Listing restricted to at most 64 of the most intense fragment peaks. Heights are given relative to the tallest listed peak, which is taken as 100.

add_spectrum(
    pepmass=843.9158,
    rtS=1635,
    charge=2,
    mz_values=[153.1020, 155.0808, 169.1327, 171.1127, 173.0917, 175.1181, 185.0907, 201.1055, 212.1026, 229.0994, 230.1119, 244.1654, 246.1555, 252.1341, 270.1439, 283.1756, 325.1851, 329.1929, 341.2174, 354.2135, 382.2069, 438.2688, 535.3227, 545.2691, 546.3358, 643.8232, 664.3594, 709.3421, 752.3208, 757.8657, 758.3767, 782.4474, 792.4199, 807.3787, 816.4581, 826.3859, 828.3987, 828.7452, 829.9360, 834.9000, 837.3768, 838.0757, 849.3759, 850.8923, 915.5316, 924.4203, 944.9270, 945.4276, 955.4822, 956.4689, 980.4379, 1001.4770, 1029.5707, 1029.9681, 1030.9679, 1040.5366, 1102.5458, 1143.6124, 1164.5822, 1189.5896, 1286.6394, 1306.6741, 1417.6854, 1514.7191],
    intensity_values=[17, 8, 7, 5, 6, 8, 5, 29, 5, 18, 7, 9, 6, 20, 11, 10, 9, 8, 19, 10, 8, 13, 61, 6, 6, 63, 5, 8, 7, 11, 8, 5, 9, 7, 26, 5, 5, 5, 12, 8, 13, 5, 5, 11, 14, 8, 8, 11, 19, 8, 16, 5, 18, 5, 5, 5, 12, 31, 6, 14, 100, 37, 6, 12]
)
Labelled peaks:
244.1654,y2
341.2174,y3
438.2688,y4
535.3227,y5
664.3594,y6
792.4199,y7
955.4822,y8
1102.5458,y9
1189.5896,y10
1286.6394,y11
643.8232,y11++
1417.6854,y12
709.3421,y12++
1514.7191,y13
757.8657,y13++
173.0917,b2
270.1439,b3
155.0808,b2-H2O
252.1341,b3-H2O
834.9000,prec-H2O++
185.0907,PS internal
201.1055,PM-CO internal
229.0994,PM internal
752.3208,PSFYQE internal
Ranking:
  ATPMPSFYQEPPPPK (confident, 99%)
Modified residues: none; Chemical formula: C79H115N17O22S; Monoisotopic mass: 1685.8123 Da; Intensity explained: 54%; Cleavages seen: 12 of 14; Observed mass: 1685.817 Da

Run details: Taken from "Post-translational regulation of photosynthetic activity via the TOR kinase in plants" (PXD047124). The origin of the sample is Nicotiana benthamiana. The study asks how TOR kinase regulates the chloroplast ppGpp synthase RSH3. Proteomic runs in Nicotiana benthamiana leaves test proximity labelling of proteins by TurboID-LST8 against a TurboID-YFP control (with or without co-expressed RSH3-GFP, 30 min or 2 h biotin). They also map phosphosites on immunoprecipitated RSH3 N-terminal region-GFP after TOR inhibition with AZD-8055 or a mock control. Conditions of this sample: material: leaf; treatment: vehicle (DMSO). The protein sample was treated with trypsin for digestion. Instrument used: Q Exactive. Fragmentation used: HCD.